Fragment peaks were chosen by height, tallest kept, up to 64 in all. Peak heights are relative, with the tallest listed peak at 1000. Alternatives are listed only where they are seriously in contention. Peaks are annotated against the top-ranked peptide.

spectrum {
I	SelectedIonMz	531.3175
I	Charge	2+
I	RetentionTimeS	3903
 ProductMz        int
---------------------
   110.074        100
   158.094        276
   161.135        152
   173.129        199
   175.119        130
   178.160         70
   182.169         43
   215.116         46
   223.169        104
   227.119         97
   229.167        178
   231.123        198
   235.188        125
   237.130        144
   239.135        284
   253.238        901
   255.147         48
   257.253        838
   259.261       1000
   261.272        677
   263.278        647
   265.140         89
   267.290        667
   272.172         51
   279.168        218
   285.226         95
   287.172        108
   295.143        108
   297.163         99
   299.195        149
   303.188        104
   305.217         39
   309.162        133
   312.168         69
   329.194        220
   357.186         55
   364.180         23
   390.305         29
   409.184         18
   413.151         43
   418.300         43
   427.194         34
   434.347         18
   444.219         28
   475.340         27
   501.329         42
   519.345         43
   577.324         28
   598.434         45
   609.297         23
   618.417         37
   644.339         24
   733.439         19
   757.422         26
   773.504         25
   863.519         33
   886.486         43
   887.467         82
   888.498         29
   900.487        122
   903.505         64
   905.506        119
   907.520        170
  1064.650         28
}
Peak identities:
mz,ion
158.094,y1-NH3
175.119,y1
255.147,y2-NH3
272.172,y2
305.217,intact tag
312.168,y3-NH3
329.194,y3
390.305,a1
418.300,b1
427.194,y4-NH3
444.219,y4
501.329,b2-H2O
519.345,b2
618.417,b3
644.339,y6
733.439,b4
Suggested sequence: [+304.2071]-ITVDGPR (confidence 0.80); [+304.2071]-LTVDGPR (confidence 0.10)
I/L variants: identical fragment masses.
Precursor neutral mass: 1060.620 Da

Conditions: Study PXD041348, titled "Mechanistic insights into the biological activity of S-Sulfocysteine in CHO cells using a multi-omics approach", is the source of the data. Species sampled: Cricetulus griseus. Experimental condition: run type: fraction series; strain: CHO-K1 GS; material: cells; extract: tryptic peptides, high pH reversed-phase fraction; fraction: fraction 2. enzyme=trypsin. Instrument of acquisition: timsTOF Pro.